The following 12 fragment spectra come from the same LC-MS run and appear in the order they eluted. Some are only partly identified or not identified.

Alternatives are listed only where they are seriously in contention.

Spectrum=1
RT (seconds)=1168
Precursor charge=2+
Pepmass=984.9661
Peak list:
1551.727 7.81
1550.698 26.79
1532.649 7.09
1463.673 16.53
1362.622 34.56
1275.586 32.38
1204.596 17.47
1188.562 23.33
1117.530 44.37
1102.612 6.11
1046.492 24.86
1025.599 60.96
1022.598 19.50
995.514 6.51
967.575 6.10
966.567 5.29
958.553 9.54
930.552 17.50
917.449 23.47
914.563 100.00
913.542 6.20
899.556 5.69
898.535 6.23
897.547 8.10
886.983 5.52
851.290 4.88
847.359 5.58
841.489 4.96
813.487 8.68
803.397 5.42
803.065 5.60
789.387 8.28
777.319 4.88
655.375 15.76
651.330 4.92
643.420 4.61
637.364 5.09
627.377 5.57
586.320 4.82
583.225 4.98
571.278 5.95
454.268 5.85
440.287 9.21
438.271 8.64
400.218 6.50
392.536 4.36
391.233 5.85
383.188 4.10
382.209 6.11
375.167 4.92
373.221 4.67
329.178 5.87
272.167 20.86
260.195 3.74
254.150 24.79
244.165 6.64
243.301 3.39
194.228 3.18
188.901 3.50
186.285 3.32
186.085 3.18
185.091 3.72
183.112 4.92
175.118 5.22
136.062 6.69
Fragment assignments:
m/z 175.12: y1
m/z 183.11: b2-H2O
m/z 244.17: a3
m/z 254.15: b3-H2O
m/z 272.17: y2
m/z 373.22: y3
m/z 571.28: y5-NH3
m/z 789.39: y7
m/z 917.45: y8
m/z 1046.49: y9
m/z 1117.53: y10
m/z 1188.56: y11
m/z 1275.59: y12
m/z 1362.62: y13
m/z 1463.67: y14
m/z 1550.70: y15
Ranking:
- ISAFSTSSAAEQNSNTTPR [0.99]
Mods: none
Monoisotopic mass: 1967.9185 Da
Mass error: -0.4 ppm
Matched intensity: 39%
Cleavages seen: 12 of 18
Source protein: Activating transcription factor 7-interacting protein 1 (ATF7IP, Q6VMQ6)
Residues whose order the peaks leave open: I1-F4, N13-T16

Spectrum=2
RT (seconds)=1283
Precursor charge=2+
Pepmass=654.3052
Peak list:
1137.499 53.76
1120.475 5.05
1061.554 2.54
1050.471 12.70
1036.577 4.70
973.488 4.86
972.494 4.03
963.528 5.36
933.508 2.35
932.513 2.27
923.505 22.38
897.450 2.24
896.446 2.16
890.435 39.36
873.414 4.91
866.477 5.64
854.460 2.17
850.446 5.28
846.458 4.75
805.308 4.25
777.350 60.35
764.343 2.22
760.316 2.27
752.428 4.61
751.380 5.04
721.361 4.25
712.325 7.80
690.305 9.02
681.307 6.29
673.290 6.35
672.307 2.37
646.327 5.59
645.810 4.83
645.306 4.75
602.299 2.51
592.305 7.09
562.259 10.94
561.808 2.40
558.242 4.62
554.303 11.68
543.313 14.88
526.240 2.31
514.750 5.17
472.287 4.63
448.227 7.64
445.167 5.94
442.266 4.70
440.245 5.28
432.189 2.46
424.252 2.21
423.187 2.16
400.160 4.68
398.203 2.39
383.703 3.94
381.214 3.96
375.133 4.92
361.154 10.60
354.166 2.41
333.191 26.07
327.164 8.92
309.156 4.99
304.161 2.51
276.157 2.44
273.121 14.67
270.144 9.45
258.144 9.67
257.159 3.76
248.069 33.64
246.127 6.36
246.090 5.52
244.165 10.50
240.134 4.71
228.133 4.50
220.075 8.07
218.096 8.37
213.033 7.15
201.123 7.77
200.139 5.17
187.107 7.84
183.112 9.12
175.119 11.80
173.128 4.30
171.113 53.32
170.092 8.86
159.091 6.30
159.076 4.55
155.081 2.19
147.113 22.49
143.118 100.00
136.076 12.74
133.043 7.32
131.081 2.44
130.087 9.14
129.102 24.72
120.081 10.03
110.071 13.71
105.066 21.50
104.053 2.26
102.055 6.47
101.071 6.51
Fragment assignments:
m/z 101.07: imm. Q
m/z 129.10: y1-H2O
m/z 130.09: y1-NH3
m/z 133.04: imm. C(cam)
m/z 143.12: a2
m/z 147.11: y1
m/z 159.09: imm. W
m/z 171.11: b2
m/z 173.13: internal-LS-CO
m/z 183.11: internal-LS-H2O
m/z 187.11: internal-VS
m/z 201.12: internal-LS
m/z 220.08: internal-SC[Carbamidomethyl]-CO
m/z 240.13: b3-H2O
m/z 248.07: internal-SC[Carbamidomethyl]
m/z 258.14: b3
m/z 333.19: y2
m/z 361.15: internal-SC[Carbamidomethyl]L
m/z 400.16: b4-H2O
m/z 445.17: internal-SQND
m/z 562.26: y4
m/z 645.31: parent-H2O++
m/z 645.81: parent-H2O++ isotope
m/z 672.31: y5-H2O
m/z 673.29: y5-NH3
m/z 777.35: y6
m/z 873.41: y7-NH3
m/z 890.44: y7
m/z 1050.47: y8
m/z 1120.48: y9-NH3
m/z 1137.50: y9
Ranking:
- AVSC[Carbamidomethyl]LSQNDWK [0.99]
Mods: carbamidomethylation on C4
Monoisotopic mass: 1306.5976 Da
Mass error: -1.3 ppm
Matched intensity: 58%
Cleavages seen: 7 of 10
Source protein: DCN1-like protein 1 (DCUN1D1, Q96GG9)
Residues whose order the peaks leave open: A1-V2, S6-Q7, N8-D9

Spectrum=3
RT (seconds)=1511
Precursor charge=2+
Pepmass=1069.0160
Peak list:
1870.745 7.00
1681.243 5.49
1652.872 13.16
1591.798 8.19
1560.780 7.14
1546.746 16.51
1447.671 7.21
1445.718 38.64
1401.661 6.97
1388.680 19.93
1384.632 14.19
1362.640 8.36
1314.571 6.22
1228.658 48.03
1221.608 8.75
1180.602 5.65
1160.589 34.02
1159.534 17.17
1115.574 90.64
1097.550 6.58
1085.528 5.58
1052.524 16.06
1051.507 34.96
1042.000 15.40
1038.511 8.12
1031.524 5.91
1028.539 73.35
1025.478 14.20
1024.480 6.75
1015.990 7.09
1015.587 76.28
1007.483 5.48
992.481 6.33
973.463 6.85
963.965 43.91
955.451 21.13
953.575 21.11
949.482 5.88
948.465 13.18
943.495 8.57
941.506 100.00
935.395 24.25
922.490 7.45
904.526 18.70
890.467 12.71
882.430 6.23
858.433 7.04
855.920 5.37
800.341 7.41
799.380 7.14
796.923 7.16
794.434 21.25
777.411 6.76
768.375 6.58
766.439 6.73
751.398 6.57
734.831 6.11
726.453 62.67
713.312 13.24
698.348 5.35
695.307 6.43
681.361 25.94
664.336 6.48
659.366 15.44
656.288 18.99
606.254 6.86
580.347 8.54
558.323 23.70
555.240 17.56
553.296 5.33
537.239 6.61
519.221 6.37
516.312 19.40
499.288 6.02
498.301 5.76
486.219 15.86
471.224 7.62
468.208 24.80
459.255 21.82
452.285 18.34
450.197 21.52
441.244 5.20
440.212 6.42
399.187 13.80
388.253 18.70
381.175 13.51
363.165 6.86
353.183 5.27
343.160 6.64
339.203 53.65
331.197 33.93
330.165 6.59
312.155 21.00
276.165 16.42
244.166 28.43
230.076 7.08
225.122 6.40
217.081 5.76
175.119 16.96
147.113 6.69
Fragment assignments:
m/z 147.11: y1
m/z 225.12: b2-H2O
m/z 244.17: y2
m/z 312.16: b3-H2O
m/z 330.17: b3
m/z 331.20: y3
m/z 399.19: b4-H2O
m/z 441.24: y4-H2O
m/z 459.26: y4
m/z 486.22: b5-H2O
m/z 558.32: y5
m/z 659.37: y6
m/z 941.51: y9
m/z 1028.54: y10
m/z 1097.55: y11-H2O
m/z 1115.57: y11
m/z 1228.66: y12
m/z 1388.68: y13
m/z 1445.72: y14
m/z 1546.75: y15
Ranking:
- Q[Deamidated]ISSSSTGC[Carbamidomethyl]LSSPNATVQSPK [0.65]
- QISSSSTGC[Carbamidomethyl]LSSPNATVQSPK at M+1 [0.25]
Deamidation and a 13C precursor both add about 1 Da.
Source protein: Influenza virus NS1A-binding protein (IVNS1ABP, Q9Y6Y0)

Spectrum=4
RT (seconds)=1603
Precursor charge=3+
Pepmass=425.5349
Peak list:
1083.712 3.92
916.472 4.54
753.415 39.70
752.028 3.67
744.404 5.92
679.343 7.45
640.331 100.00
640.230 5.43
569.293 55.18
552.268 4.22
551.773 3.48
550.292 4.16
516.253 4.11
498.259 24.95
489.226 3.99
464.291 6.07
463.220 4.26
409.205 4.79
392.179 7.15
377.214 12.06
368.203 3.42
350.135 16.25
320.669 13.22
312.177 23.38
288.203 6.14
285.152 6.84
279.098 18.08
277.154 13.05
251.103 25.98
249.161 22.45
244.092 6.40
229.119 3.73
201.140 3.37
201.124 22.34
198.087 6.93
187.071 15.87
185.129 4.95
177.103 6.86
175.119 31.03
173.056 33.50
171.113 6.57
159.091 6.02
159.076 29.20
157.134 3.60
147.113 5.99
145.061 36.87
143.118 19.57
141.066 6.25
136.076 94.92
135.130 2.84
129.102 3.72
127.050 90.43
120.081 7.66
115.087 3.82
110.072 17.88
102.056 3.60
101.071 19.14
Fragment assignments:
m/z 110.07: imm. H
m/z 136.08: imm. Y
m/z 145.06: a2
m/z 157.13: internal-LA-CO
m/z 159.08: internal-DA-CO
m/z 159.09: imm. W
m/z 173.06: b2
m/z 175.12: y1
m/z 185.13: internal-LA
m/z 187.07: internal-DA
m/z 244.09: b3
m/z 249.16: internal-YL-CO
m/z 251.10: internal-DY-CO
m/z 277.15: internal-YL
m/z 279.10: internal-DY
m/z 285.15: y4++
m/z 312.18: y2
m/z 320.67: y5++
m/z 350.14: internal-ADY
m/z 377.21: y6++
m/z 392.18: internal-DYL
m/z 463.22: internal-ADYL
m/z 498.26: y3
m/z 516.25: y8++
m/z 551.77: y9++
m/z 552.27: y4-NH3
m/z 569.29: y4
m/z 640.33: y5
m/z 753.42: y6
m/z 916.47: y7
Ranking:
- GDADYLAAWHR [0.99]
Mods: none
Monoisotopic mass: 1273.5840 Da
Mass error: -0.9 ppm
Matched intensity: 72%
Cleavages seen: 9 of 10
Source protein: Protein deacetylase HDAC6 (HDAC6, Q9UBN7)
Residues whose order the peaks leave open: G1-D2

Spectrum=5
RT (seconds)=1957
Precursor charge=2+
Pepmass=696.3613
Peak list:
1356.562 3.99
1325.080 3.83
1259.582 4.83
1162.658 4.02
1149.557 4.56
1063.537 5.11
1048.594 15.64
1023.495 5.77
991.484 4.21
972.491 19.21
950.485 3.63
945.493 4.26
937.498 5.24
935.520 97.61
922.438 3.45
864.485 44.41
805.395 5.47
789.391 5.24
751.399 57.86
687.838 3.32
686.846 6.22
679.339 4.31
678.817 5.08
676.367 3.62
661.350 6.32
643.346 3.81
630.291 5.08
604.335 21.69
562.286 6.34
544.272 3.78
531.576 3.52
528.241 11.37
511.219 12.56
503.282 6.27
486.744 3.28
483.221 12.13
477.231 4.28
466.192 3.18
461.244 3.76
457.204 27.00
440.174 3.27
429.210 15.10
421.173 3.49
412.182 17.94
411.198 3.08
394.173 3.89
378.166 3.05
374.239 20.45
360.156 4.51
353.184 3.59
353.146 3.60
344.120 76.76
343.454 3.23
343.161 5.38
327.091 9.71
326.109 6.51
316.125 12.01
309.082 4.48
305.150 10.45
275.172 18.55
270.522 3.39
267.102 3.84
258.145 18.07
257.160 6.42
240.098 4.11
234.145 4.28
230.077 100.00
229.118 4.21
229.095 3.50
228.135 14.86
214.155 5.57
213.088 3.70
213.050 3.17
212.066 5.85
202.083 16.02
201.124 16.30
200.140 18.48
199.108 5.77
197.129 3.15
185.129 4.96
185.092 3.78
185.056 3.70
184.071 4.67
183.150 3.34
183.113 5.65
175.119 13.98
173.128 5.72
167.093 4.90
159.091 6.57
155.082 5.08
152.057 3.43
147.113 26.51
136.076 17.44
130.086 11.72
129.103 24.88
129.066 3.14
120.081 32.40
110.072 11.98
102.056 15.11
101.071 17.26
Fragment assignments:
m/z 101.07: imm. Q
m/z 102.06: imm. E
m/z 120.08: imm. F
m/z 129.10: y1-H2O
m/z 130.09: y1-NH3
m/z 147.11: y1
m/z 185.13: internal-IA
m/z 200.14: internal-NI-CO
m/z 201.12: internal-EV-CO
m/z 202.08: a2
m/z 212.07: b2-H2O
m/z 213.05: b2-NH3
m/z 228.14: internal-NI
m/z 229.12: internal-EV
m/z 230.08: b2
m/z 257.16: y2-H2O
m/z 258.15: y2-NH3
m/z 275.17: y2
m/z 316.13: a3
m/z 326.11: b3-H2O
m/z 327.09: b3-NH3
m/z 343.16: internal-DNI
m/z 344.12: b3
m/z 360.16: internal-FTE-H2O
m/z 374.24: y3
m/z 378.17: internal-FTE
m/z 429.21: a4
m/z 440.17: b4-NH3
m/z 457.20: b4
m/z 503.28: y4
m/z 511.22: b5-NH3
m/z 528.24: b5
m/z 604.34: y5
m/z 751.40: y6
m/z 864.49: y7
m/z 935.52: y8
m/z 1048.59: y9
Ranking:
- NDNIAIFTEVQK [0.99]
Mods: none
Monoisotopic mass: 1390.7092 Da
Mass error: -0.9 ppm
Matched intensity: 70%
Cleavages seen: 10 of 11
Source protein: Cytoskeleton-associated protein 4 (CKAP4, Q07065)
Residues whose order the peaks leave open: N1-D2

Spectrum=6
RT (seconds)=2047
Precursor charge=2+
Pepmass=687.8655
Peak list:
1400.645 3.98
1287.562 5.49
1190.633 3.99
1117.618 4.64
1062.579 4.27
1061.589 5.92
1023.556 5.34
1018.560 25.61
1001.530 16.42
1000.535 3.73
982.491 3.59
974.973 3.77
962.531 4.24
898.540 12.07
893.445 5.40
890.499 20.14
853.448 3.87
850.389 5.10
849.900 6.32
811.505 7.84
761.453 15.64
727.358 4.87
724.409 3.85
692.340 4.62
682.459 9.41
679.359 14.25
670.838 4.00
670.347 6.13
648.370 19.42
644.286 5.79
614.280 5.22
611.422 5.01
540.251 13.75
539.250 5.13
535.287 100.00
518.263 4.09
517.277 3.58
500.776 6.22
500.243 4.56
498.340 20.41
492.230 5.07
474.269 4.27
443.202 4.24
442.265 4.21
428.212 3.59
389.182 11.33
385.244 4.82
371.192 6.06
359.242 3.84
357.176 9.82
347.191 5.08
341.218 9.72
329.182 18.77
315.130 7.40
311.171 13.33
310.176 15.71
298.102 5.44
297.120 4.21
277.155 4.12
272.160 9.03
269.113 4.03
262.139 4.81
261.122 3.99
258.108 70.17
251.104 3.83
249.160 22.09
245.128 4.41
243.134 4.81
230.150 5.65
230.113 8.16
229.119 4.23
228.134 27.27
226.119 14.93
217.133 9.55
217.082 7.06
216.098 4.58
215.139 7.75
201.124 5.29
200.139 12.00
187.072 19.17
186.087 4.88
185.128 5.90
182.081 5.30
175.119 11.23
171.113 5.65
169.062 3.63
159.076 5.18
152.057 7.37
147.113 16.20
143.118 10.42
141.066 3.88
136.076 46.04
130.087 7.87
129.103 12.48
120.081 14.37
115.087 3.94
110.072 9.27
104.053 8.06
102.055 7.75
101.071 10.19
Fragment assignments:
m/z 101.07: imm. Q
m/z 102.06: imm. E
m/z 129.10: y1-H2O
m/z 130.09: y1-NH3
m/z 136.08: imm. Y
m/z 143.12: internal-AV-CO
m/z 147.11: y1
m/z 159.08: a2
m/z 169.06: b2-H2O
m/z 171.11: internal-AV
m/z 187.07: b2
m/z 200.14: internal-VQ-CO
m/z 215.14: internal-EL-CO
m/z 226.12: internal-PQ
m/z 228.13: internal-VQ
m/z 230.11: a3
m/z 243.13: internal-EL
m/z 258.11: b3
m/z 310.18: y2
m/z 329.18: a4
m/z 357.18: b4
m/z 371.19: internal-QEL
m/z 389.18: internal-PQY
m/z 428.21: internal-AVQE
m/z 500.78: y8-H2O++
m/z 517.28: y4-H2O
m/z 518.26: y4-NH3
m/z 535.29: y4
m/z 614.28: b6
m/z 648.37: y5
m/z 679.36: parent-NH3++
m/z 727.36: b7
m/z 761.45: y6
m/z 890.50: y7
m/z 1000.54: y8-H2O
m/z 1001.53: y8-NH3
m/z 1018.56: y8
m/z 1117.62: y9
Ranking:
- ADAVQELLPQYK [0.99]
Mods: none
Monoisotopic mass: 1373.7191 Da
Mass error: -1.9 ppm
Matched intensity: 60%
Cleavages seen: 9 of 11
Source protein: DNA replication licensing factor MCM7 (MCM7, P33993)
Residues whose order the peaks leave open: A1-D2, P9-Q10

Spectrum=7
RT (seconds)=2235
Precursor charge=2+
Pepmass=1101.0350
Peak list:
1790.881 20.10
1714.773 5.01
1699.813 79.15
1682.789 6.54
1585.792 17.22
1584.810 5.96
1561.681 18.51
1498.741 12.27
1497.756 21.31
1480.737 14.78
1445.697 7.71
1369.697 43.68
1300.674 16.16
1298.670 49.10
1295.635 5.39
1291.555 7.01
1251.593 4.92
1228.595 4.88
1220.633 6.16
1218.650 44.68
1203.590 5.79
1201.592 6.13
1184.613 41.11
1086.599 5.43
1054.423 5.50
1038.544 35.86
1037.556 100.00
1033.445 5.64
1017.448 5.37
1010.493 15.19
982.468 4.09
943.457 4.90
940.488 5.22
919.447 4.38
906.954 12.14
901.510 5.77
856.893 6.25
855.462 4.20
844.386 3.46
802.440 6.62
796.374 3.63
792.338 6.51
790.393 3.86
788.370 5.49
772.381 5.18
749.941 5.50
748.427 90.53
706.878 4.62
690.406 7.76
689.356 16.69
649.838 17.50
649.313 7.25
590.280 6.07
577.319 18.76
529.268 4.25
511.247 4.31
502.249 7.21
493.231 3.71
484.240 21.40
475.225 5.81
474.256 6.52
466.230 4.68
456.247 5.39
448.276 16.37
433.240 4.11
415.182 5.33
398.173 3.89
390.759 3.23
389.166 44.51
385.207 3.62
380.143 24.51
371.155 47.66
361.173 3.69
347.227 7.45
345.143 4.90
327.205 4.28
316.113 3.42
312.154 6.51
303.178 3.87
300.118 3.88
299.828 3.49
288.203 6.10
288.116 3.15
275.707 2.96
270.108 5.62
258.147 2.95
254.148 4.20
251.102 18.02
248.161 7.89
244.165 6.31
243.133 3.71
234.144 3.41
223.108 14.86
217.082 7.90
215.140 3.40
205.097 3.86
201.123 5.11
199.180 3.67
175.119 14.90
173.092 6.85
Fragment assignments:
m/z 173.09: b2
m/z 201.12: internal-TV
m/z 215.14: internal-TI
m/z 217.08: internal-TD
m/z 223.11: internal-SY-CO
m/z 243.13: internal-LE
m/z 248.16: y2
m/z 251.10: internal-SY
m/z 270.11: b3-H2O
m/z 288.12: b3
m/z 347.23: y3
m/z 361.17: a4
m/z 371.16: b4-H2O
m/z 389.17: b4
m/z 448.28: y4
m/z 474.26: a5
m/z 484.24: b5-H2O
m/z 493.23: internal-SYLE
m/z 502.25: b5
m/z 577.32: y5
m/z 590.28: internal-PSYLE
m/z 690.41: y6
m/z 906.95: y16++
m/z 940.49: y8
m/z 1017.45: b10
m/z 1037.56: y9
m/z 1184.61: y10
m/z 1295.64: y11-NH3
m/z 1369.70: y12
m/z 1480.74: y13-H2O
m/z 1498.74: y13
m/z 1585.79: y14
m/z 1682.79: y15-NH3
m/z 1699.81: y15
Ranking:
- ATDTINSQ[Deamidated]GQFPSYLETVTK [0.70]
- ATDTIN[Deamidated]SQGQFPSYLETVTK [0.30]
Positional isomers that this scan does not fully resolve.
Source protein: Dynein axonemal assembly factor 5 (DNAAF5, Q86Y56)

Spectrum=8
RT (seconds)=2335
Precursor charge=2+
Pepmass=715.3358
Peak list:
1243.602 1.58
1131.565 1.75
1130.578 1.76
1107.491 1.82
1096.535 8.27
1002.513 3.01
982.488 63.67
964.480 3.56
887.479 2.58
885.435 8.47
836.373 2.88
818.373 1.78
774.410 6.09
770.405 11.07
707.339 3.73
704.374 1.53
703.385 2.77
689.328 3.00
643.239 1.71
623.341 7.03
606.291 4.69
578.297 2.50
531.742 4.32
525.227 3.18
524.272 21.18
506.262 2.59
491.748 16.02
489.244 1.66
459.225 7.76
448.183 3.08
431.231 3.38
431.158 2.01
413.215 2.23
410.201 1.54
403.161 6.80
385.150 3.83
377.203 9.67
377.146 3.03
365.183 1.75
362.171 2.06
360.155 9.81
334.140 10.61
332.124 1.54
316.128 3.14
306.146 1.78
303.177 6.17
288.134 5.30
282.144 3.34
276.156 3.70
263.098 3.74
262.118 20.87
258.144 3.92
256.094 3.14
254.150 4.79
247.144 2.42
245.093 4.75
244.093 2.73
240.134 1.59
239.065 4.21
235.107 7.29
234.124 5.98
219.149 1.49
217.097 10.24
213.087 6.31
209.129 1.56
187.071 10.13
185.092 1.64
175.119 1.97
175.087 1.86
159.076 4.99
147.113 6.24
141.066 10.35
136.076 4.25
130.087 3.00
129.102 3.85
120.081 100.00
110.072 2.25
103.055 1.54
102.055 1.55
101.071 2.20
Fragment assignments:
m/z 102.06: imm. E
m/z 120.08: imm. F
m/z 129.10: y1-H2O
m/z 130.09: y1-NH3
m/z 147.11: y1
m/z 159.08: a2
m/z 185.09: internal-PD-CO
m/z 187.07: b2
m/z 213.09: internal-PD
m/z 219.15: internal-FV-CO
m/z 234.12: internal-FN-CO
m/z 247.14: internal-FV
m/z 258.14: y2-H2O
m/z 262.12: internal-FN
m/z 276.16: y2
m/z 306.15: a3
m/z 316.13: b3-H2O
m/z 334.14: b3
m/z 360.16: internal-PDF
m/z 362.17: internal-DFV
m/z 377.15: internal-DFN
m/z 377.20: y3
m/z 431.16: b4-NH3
m/z 448.18: b4
m/z 459.23: internal-PDFV
m/z 491.75: y8++
m/z 506.26: y4-H2O
m/z 524.27: y4
m/z 606.29: internal-PDFVF
m/z 623.34: y5
m/z 643.24: b6-NH3
m/z 707.34: internal-PDFVFT
m/z 770.41: y6
m/z 885.44: y7
m/z 964.48: y8-H2O
m/z 982.49: y8
m/z 1096.54: y9
m/z 1243.60: y10
Ranking:
- ADFNPDFVFTEK [0.99]
Mods: none
Monoisotopic mass: 1428.6561 Da
Mass error: +0.6 ppm
Matched intensity: 73%
Cleavages seen: 10 of 11
Source protein: Probable ATP-dependent RNA helicase DDX27 (DDX27, Q96GQ7)
Residues whose order the peaks leave open: A1-D2

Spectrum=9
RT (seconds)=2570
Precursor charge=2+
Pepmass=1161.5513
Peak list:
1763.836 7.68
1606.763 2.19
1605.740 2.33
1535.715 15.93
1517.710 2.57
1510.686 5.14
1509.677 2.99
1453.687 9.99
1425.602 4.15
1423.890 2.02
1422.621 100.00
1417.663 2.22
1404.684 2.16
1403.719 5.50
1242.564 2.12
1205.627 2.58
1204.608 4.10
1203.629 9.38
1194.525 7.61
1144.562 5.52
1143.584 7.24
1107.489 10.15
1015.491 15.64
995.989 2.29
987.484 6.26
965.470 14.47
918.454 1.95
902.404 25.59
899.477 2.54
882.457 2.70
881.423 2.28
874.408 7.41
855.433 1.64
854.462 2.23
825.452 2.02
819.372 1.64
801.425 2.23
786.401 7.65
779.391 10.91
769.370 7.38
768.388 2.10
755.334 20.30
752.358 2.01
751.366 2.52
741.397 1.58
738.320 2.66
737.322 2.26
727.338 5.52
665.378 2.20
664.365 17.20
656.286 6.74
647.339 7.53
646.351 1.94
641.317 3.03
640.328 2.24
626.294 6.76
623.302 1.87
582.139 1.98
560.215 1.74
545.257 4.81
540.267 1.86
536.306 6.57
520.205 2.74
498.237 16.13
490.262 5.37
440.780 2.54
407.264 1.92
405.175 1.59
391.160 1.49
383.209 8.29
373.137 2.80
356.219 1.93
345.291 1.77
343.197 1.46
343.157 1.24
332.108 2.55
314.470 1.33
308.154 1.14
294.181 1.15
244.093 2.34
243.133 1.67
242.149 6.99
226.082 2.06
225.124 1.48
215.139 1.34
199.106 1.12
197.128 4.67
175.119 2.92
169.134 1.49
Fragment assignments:
m/z 175.12: y1
m/z 225.12: b2-NH3
m/z 242.15: b2
m/z 343.20: b3
m/z 490.26: y4
m/z 656.29: b6-NH3
m/z 752.36: y6
m/z 768.39: b7-H2O
m/z 769.37: b7-NH3
m/z 786.40: b7
m/z 882.46: b8-NH3
m/z 899.48: b8
m/z 1107.49: y9
m/z 1194.53: y10
m/z 1422.62: y12
m/z 1517.71: y13-H2O
m/z 1535.72: y13
Ranking:
- LQTTDNLLPMSPEEFDEVSR at M+1 [0.90]
Mods: none
Monoisotopic mass: 2320.0893 Da
Matched intensity: 36%
Cleavages seen: 9 of 19
Source protein: Signal transducer and activator of transcription 1-alpha/beta (STAT1, P42224)
Residues whose order the peaks leave open: L1-Q2, T4-L7, P9-M10, P12-E14, F15-D16, E17-S19

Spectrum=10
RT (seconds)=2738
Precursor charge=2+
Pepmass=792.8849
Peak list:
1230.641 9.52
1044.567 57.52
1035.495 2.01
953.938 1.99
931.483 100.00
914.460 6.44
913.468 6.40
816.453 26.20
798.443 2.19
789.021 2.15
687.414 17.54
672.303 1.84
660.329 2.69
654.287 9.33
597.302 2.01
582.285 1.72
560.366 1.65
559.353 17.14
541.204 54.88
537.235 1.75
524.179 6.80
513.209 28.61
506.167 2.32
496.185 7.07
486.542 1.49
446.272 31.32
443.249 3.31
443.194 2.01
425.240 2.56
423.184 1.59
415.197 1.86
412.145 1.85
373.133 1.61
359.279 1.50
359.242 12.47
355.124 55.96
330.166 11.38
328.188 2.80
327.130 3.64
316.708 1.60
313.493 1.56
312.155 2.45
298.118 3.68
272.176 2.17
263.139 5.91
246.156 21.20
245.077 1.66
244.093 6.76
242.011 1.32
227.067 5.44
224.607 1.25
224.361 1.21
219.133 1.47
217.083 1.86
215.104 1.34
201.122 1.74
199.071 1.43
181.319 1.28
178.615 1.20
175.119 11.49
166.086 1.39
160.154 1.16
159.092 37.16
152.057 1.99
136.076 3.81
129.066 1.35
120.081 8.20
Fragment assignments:
m/z 159.09: imm. W
m/z 175.12: y1
m/z 199.07: a2
m/z 201.12: internal-LS
m/z 217.08: internal-DE-CO
m/z 227.07: b2
m/z 244.09: internal-DQ
m/z 245.08: internal-DE
m/z 246.16: y2
m/z 327.13: a3
m/z 355.12: b3
m/z 359.24: y3
m/z 373.13: internal-DEQ
m/z 415.20: internal-WLD
m/z 446.27: y4
m/z 513.21: a4
m/z 524.18: b4-NH3
m/z 541.20: b4
m/z 559.35: y5
m/z 654.29: b5
m/z 687.41: y6
m/z 798.44: y7-H2O
m/z 816.45: y7
m/z 913.47: y8-H2O
m/z 914.46: y8-NH3
m/z 931.48: y8
m/z 1044.57: y9
m/z 1230.64: y10
Ranking:
- [Gln->pyro-Glu]-QDQWLDEQLSIAR [0.99]
Mods: cyclisation to pyroglutamate on the N-terminus
Monoisotopic mass: 1583.7580 Da
Mass error: -1.7 ppm
Matched intensity: 84%
Cleavages seen: 11 of 12
Source protein: Serine/threonine-protein phosphatase CPPED1 (CPPED1, Q9BRF8)
Residues whose order the peaks leave open: Q1-D2

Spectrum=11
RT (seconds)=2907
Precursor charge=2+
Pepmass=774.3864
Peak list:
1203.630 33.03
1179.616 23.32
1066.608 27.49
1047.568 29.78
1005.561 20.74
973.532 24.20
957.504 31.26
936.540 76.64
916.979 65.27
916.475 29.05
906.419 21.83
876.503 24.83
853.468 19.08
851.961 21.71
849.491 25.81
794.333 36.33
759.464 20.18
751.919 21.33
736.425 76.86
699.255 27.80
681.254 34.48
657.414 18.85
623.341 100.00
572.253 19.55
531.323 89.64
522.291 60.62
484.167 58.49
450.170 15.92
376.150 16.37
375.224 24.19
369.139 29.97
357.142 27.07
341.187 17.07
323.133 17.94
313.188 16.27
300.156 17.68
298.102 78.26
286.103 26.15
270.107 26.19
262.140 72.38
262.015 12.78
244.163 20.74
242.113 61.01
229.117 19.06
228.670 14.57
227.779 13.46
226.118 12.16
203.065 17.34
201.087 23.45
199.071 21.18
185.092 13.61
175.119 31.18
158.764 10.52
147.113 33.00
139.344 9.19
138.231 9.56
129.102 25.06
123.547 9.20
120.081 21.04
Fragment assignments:
m/z 120.08: imm. F
m/z 129.10: y1-H2O
m/z 147.11: y1
m/z 201.09: internal-EA
m/z 229.12: internal-ID
m/z 262.14: y2
m/z 270.11: a3
m/z 298.10: b3
m/z 369.14: b4
m/z 375.22: y3
m/z 484.17: b5
m/z 522.29: y4
m/z 623.34: y5
m/z 681.25: b7-H2O
m/z 699.26: b7
m/z 736.43: y6
m/z 794.33: b8-H2O
m/z 936.54: y8
m/z 1047.57: y9-NH3
m/z 1179.62: y10
Ranking:
- [Gln->pyro-Glu]-QGEADQSLLTFIDK [0.99]
Mods: cyclisation to pyroglutamate on the N-terminus
Monoisotopic mass: 1546.7515 Da
Mass error: +4.4 ppm
Matched intensity: 49%
Cleavages seen: 11 of 13
Source protein: DNA-dependent protein kinase catalytic subunit (PRKDC, P78527)
Residues whose order the peaks leave open: Q1-E3

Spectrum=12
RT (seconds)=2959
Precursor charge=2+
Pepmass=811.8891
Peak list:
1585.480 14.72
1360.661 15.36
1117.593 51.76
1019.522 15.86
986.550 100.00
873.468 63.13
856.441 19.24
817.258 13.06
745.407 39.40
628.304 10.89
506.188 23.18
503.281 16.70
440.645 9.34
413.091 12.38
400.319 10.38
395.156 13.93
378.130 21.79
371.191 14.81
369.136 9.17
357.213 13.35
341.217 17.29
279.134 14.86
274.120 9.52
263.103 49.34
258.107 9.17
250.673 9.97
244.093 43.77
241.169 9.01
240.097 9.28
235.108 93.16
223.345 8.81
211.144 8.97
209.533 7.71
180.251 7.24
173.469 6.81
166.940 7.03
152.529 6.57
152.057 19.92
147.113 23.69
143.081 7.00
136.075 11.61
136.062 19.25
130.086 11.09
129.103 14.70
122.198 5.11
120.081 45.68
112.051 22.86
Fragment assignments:
m/z 120.08: imm. F
m/z 129.10: y1-H2O
m/z 130.09: y1-NH3
m/z 147.11: y1
m/z 235.11: a2
m/z 240.10: internal-QE-H2O
m/z 244.09: internal-DQ
m/z 258.11: internal-QE
m/z 263.10: b2
m/z 357.21: y3-H2O
m/z 371.19: internal-LQE
m/z 378.13: b3
m/z 503.28: y4
m/z 506.19: b4
m/z 745.41: y6
m/z 856.44: y7-NH3
m/z 873.47: y7
m/z 986.55: y8
m/z 1117.59: y9
Ranking:
- DFDQMLQEIQEVK [0.99]
Mods: none
Monoisotopic mass: 1621.7658 Da
Mass error: -1.3 ppm
Matched intensity: 67%
Cleavages seen: 8 of 12
Source protein: Proton-coupled zinc antiporter SLC30A9, mitochondrial (SLC30A9, Q6PML9)
Residues whose order the peaks leave open: D1-F2, E8-I9, Q10-V12

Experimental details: The biological source of the sample is Homo sapiens. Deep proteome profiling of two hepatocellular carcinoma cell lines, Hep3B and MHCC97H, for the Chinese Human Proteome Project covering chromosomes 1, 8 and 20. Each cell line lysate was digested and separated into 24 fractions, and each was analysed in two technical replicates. The experiment used HCD for fragmentation.